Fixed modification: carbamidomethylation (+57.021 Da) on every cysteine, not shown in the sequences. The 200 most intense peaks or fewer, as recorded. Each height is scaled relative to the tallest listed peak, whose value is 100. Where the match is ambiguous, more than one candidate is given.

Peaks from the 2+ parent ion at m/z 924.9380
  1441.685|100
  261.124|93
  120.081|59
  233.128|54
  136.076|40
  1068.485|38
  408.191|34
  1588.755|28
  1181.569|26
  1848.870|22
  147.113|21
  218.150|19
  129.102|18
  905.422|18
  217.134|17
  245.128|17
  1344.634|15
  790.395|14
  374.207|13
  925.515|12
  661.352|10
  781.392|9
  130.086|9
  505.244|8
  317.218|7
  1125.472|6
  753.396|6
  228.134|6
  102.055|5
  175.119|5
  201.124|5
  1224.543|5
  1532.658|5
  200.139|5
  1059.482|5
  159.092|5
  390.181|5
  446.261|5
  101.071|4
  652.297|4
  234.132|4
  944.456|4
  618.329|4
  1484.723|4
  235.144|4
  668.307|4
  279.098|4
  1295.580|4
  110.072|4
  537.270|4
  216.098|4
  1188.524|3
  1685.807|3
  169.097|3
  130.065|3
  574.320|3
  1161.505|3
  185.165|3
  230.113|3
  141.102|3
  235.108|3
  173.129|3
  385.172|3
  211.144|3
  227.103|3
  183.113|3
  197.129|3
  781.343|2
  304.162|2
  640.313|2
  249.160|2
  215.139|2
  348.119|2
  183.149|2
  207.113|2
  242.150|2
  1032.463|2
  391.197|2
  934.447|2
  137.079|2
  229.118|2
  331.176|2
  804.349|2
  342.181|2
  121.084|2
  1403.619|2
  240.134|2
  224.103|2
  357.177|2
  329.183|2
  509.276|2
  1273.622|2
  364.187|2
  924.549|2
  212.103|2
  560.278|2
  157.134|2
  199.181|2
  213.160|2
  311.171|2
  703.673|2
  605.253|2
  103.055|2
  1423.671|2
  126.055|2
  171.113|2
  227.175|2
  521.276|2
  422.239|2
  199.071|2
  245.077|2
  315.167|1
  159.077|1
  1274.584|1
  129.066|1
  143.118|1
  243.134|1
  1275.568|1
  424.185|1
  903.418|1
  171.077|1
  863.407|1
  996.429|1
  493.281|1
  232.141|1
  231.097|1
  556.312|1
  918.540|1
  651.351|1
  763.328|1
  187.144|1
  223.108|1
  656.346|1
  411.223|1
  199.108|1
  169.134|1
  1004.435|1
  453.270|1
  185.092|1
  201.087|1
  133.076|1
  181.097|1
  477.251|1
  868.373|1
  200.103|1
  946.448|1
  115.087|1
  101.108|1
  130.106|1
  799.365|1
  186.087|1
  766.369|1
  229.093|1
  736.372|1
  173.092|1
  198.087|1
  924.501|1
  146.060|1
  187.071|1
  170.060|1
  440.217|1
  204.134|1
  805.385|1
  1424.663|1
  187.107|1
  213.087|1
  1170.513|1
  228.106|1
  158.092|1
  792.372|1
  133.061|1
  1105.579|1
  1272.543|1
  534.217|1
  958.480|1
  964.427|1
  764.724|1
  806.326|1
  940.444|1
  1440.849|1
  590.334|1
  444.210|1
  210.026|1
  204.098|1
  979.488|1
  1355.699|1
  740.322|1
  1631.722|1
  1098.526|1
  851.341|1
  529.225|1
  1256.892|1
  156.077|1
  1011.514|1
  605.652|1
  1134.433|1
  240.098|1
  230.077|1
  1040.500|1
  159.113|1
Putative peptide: YPFPYLYDESQEVAK (99%)
Mods: none
Formula: C88H121N17O27
Calculated monoisotopic mass: 1847.8618 Da
Share of listed intensity explained: 78%
Backbone bonds with an ion: 14 of 14
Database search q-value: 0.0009
Residues whose order the peaks leave open: none
Fragment ions: imm. Q at 101.071 | imm. K at 101.108 | imm. E at 102.055 | imm. F at 120.081 | imm. F M+1 at 121.084 | y1-18 at 129.102 | y1-17 at 130.086 | y1-18 M+1 at 130.106 | imm. Y at 136.076 | imm. Y M+1 at 137.079 | int. VA-28 at 143.118 | y1 at 147.113 | int. VA at 171.113 | int. SQ-18 at 198.087 | y2-18 at 200.139 | y2-17 at 201.124 | int. SQ at 216.098 | int. PF-28 at 217.134 | y2 at 218.150 | int. EV at 229.118 | a2 at 233.128 | a2 M+1 at 234.132 | int. DE at 245.077 | int. PF at 245.128 | b2 at 261.124 | int. YD at 279.098 | y3 at 317.218 | int. PFP at 342.181 | int. QEV at 357.177 | int. PYL at 374.207 | b3-18 at 390.181 | b3 at 408.191 | int. YLY at 440.217 | y8-18^2+ at 444.210 | y4 at 446.261 | a4 at 477.251 | b4 at 505.244 | int. FPYL at 521.276 | int. PYLY at 537.270 | y5-18 at 556.312 | y5 at 574.320 | int. PFPYL at 618.329 | a5 at 640.313 | int. PYLYD at 652.297 | y6 at 661.352 | b5 at 668.307 | a6 at 753.396 | int. PYLYDE at 781.343 | b6 at 781.392 | y7 at 790.395 | y8 at 905.422 | b7 at 944.456 | b8 at 1059.482 | y9 at 1068.485 | b9-18 at 1170.513 | y10 at 1181.569 | b9 at 1188.524 | b10 at 1275.568 | y11 at 1344.634 | b11 at 1403.619 | y12-18 at 1423.671 | y12-18 M+1 at 1424.663 | y12 at 1441.685 | b12 at 1532.658 | y13 at 1588.755 | b13 at 1631.722 | y14 at 1685.807 | precursor at 1848.870

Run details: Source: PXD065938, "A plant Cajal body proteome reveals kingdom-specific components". Sample species: Nicotiana benthamiana. Recorded for this sample: material: leaf; extract: streptavidin-enriched biotinylated proteins; treatment: biotin labelling; method: Q Exactive HF, top7; pooled peak list. Enzyme: trypsin. The software merged each recognised isotope cluster into one peak at charge 1.